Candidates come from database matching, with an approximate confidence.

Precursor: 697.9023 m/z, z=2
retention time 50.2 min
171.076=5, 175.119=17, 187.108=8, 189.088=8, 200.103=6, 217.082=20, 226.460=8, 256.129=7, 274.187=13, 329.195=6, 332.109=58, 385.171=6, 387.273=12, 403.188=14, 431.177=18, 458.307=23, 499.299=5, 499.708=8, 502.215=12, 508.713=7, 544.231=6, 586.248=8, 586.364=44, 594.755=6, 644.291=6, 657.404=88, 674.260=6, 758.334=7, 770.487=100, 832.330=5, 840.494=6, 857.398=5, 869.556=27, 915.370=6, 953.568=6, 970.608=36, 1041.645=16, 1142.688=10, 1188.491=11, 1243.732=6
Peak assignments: {"175.119": "y1+", "200.103": "b2+", "329.195": "y3+", "499.299": "y5+", "840.494": "y8+"}
Proposed peptide: AQELLELVGLPGR [high, 90%]
Calculated mass: 1393.7929 Da
Precursor mass error: -2.1 ppm
Bond coverage: 5 of 12
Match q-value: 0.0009
Stretches of unproven order: A1-Q2, E3-L5, E6-V8, G9-L10, P11-G12

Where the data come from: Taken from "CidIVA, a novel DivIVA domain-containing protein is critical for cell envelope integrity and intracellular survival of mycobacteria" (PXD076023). The sample: organism: Mycobacterium smegmatis; material: cell lysate immunoprecipitate; treatment: anti-FLAG pull-down; time: 12 h growth. The proteins had been digested by trypsin. Precursors were fragmented using HCD; instrument: orbitrap.